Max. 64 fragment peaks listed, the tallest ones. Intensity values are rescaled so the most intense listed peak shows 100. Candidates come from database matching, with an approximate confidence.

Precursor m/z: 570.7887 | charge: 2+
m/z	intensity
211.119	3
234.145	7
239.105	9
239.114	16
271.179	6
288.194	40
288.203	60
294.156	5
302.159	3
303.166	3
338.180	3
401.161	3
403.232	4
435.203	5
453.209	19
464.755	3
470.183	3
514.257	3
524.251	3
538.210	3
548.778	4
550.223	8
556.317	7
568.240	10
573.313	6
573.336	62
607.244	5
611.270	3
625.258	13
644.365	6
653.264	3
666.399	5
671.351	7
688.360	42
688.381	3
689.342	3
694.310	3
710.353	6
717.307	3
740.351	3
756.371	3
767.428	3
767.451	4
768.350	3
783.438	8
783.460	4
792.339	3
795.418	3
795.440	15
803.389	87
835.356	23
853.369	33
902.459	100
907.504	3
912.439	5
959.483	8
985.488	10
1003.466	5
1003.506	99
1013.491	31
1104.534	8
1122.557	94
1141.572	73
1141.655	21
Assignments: 902.459 y8, 1003.506 y9, 803.389 y7, 573.336 y5, 288.203 y2, 688.360 y6, 853.369 b8, 835.356 b8-18, 453.209 b4, 239.114 b2, 625.258 b6, 985.488 y9-18, 568.240 b5, 550.223 b5-18, 271.179 y2-17, 435.203 b4-18, 607.244 b6-18, 403.232 y3, 211.119 a2, 338.180 b3
What it could be:
1. HTVDDGLDLR (prob. 0.99)
Mods: none
Formula: C47H77N15O18
Calculated monoisotopic mass: 1139.5571 Da
Share of listed intensity explained: 58%
Cleavages seen: 8 of 9
Neutral mass: 1139.563 Da
Order not fixed by the main ion series: L9-R10

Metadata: Sample organism: Adineta vaga. Peptides were produced with trypsin as the protease. What were the spectra measured on? timsTOF Pro.